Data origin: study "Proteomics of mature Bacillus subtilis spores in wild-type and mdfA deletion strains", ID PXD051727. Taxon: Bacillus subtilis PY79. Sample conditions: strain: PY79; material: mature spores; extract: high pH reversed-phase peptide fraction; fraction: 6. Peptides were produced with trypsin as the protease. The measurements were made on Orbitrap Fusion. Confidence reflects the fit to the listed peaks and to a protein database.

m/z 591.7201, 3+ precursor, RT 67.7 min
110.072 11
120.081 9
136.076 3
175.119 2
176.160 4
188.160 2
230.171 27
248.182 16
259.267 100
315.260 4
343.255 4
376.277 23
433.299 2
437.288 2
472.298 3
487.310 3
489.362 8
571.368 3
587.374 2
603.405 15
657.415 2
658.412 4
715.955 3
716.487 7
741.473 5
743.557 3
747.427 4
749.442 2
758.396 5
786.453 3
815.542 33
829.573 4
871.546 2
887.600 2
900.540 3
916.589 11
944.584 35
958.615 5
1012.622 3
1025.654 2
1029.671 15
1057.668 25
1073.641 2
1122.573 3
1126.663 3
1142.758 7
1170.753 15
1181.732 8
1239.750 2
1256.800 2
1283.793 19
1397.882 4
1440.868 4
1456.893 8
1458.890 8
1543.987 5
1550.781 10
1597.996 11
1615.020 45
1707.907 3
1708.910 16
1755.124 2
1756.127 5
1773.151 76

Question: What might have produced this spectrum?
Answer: (tmt)-LK(tmt)DELINIK(tmt)
Conf.: 0.99

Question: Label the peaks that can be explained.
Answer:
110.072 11 ?
120.081 9 ?
136.076 3 ?
175.119 2 ?
176.160 4 ?
188.160 2 ?
230.171 27 cleaved tag
248.182 16 ?
259.267 100 ?
315.260 4 a1
343.255 4 b1
376.277 23 y1
433.299 2 ?
437.288 2 ?
472.298 3 ?
487.310 3 ?
489.362 8 y2
571.368 3 ?
587.374 2 ?
603.405 15 y3
657.415 2 ?
658.412 4 ?
715.955 3 y8++
716.487 7 y4
741.473 5 ?
743.557 3 ?
747.427 4 ?
749.442 2 ?
758.396 5 ?
786.453 3 ?
815.542 33 b3
829.573 4 y5
871.546 2 ?
887.600 2 ?
900.540 3 ?
916.589 11 a4
944.584 35 b4
958.615 5 y6
1012.622 3 ?
1025.654 2 ?
1029.671 15 a5
1057.668 25 b5
1073.641 2 y7
1122.573 3 ?
1126.663 3 ?
1142.758 7 a6
1170.753 15 b6
1181.732 8 ?
1239.750 2 ?
1256.800 2 ?
1283.793 19 ?
1397.882 4 b8
1440.868 4 ?
1456.893 8 ?
1458.890 8 ?
1543.987 5 ?
1550.781 10 ?
1597.996 11 ?
1615.020 45 ?
1707.907 3 ?
1708.910 16 ?
1755.124 2 ?
1756.127 5 ?
1773.151 76 parent